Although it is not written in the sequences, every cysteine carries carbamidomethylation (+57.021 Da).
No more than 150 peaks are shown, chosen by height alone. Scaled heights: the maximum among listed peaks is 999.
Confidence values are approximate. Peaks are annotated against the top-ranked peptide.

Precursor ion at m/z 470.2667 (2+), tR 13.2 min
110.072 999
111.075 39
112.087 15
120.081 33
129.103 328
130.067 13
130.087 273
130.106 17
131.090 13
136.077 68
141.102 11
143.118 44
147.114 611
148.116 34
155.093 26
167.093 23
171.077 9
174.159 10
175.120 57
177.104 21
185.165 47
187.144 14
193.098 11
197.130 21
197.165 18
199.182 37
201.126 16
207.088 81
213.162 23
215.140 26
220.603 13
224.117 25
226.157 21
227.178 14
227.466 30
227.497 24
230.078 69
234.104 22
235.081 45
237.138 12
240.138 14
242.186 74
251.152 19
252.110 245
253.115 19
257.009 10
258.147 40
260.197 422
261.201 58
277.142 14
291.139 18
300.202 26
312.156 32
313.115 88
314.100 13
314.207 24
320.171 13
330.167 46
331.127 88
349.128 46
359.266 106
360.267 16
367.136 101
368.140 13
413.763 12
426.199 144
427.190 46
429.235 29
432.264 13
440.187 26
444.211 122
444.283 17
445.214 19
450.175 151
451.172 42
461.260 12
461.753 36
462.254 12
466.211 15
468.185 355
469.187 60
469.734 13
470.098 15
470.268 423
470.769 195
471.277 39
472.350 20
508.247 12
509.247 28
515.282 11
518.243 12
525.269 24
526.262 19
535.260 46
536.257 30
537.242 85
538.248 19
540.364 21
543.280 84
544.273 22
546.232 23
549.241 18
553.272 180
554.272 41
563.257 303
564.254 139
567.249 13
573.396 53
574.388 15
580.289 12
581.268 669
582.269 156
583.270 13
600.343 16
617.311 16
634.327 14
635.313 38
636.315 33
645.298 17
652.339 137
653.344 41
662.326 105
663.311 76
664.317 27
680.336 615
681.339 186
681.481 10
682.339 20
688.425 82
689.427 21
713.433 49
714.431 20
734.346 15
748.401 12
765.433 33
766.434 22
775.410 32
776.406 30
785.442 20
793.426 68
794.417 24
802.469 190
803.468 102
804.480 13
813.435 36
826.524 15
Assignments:
ion	m/z
H immonium	110.07
H immonium M+1	111.08
y1-H2O	129.10
y1-NH3	130.09
y1-H2O M+1	130.11
y1-NH3 M+1	131.09
y1	147.11
y1 M+1	148.12
IV-CO internal	185.17
TI-CO internal	187.14
TI-H2O internal	197.13
IV internal	213.16
TI internal	215.14
a2	224.12
ND internal	230.08
b2-NH3	235.08
y2-H2O	242.19
b2	252.11
b2 M+1	253.12
y2	260.20
y2 M+1	261.20
b5 2+	291.14
DTI-H2O internal	312.16
NDT-H2O internal	313.12
TIV internal	314.21
DTI internal	330.17
NDT internal	331.13
b3-H2O	349.13
y3	359.27
y3 M+1	360.27
b3	367.14
b3 M+1	368.14
DTIV internal	429.24
a4	440.19
NDTI internal	444.21
NDTI internal M+1	445.21
b4-H2O	450.18
precursor-H2O 2+	461.26
precursor-NH3 2+	461.75
precursor-NH3 2+ M+1	462.25
b4	468.19
b4 M+1	469.19
precursor 2+	470.27
precursor 2+ M+1	470.77
y4	472.35
a5	553.27
a5 M+1	554.27
b5-H2O	563.26
y5	573.40
b5	581.27
b5 M+1	582.27
b5 M+2	583.27
a6	652.34
a6 M+1	653.34
b6-H2O	662.33
b6-NH3	663.31
b6-NH3 M+1	664.32
b6	680.34
b6 M+1	681.34
b6 M+2	682.34
y6	688.43
y6 M+1	689.43
b7-H2O	775.41
y7-NH3	785.44
b7	793.43
y7	802.47
y7 M+1	803.47
Best candidate: HNDTIVLK (confidence 0.99)
PTMs: none
Molecular formula: C41H70N12O13
Theoretical neutral mass: 938.5185 Da
Error: +0.3 ppm
Matched intensity: 80%
Backbone bonds with an ion: 7 of 7
Precursor neutral mass: 938.519 Da
Order taken from the database: none

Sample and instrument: Enzyme: trypsin. Run on Q Exactive HF, fragmented with HCD.